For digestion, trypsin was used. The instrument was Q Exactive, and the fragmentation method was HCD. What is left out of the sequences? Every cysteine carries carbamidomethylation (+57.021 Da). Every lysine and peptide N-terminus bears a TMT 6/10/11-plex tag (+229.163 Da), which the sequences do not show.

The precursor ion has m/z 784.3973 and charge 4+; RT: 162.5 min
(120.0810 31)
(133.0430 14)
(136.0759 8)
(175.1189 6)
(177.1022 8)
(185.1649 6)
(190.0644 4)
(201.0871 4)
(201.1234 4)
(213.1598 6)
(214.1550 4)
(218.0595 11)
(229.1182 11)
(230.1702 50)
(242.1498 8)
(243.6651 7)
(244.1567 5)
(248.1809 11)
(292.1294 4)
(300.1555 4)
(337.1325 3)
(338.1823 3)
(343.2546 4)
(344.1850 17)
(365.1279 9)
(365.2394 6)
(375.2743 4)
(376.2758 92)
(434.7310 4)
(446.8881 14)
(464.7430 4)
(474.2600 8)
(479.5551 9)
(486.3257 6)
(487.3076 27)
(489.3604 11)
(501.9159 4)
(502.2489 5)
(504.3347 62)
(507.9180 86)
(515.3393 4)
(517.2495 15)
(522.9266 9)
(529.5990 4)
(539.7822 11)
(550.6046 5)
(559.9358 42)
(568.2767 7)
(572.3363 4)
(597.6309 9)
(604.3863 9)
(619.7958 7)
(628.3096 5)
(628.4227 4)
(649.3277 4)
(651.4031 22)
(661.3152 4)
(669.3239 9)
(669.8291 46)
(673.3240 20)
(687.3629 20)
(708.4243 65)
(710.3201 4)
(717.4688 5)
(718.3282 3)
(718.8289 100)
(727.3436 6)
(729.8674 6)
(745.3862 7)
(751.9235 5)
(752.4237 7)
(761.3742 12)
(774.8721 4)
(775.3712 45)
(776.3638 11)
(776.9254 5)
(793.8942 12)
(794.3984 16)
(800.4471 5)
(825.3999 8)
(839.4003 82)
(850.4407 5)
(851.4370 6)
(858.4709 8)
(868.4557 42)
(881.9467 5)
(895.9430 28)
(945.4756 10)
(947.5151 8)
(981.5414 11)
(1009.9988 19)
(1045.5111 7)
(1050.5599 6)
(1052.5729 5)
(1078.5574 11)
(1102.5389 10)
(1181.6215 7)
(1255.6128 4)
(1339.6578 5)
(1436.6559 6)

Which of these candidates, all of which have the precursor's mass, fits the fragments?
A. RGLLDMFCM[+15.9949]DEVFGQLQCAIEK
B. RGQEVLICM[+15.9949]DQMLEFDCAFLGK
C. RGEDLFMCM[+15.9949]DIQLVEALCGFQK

Option C, RGEDLFMCM[+15.9949]DIQLVEALCGFQK.

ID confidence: 99%
Peak labels:
F immonium: 120.0810
C(cam) immonium: 133.0430
whole tag: 230.1702
y2-NH3^2+: 244.1567
int. VEA: 300.1555
b4^2+: 344.1850
int. CGF: 365.1279
y1: 376.2758
y5^2+: 434.7310
b6^2+: 474.2600
y2-H2O: 486.3257
y2-NH3: 487.3076
y2: 504.3347
b7^2+: 539.7822
b3: 572.3363
b8^2+: 619.7958
y3: 651.4031
b4: 687.3629
y4: 708.4243
b5: 800.4471
y5-NH3: 851.4370
y5: 868.4557
b6: 947.5151
y6: 981.5414
a7: 1050.5599
y7: 1052.5729
b7: 1078.5574
y8: 1181.6215
b10-CH4SO: 1436.6559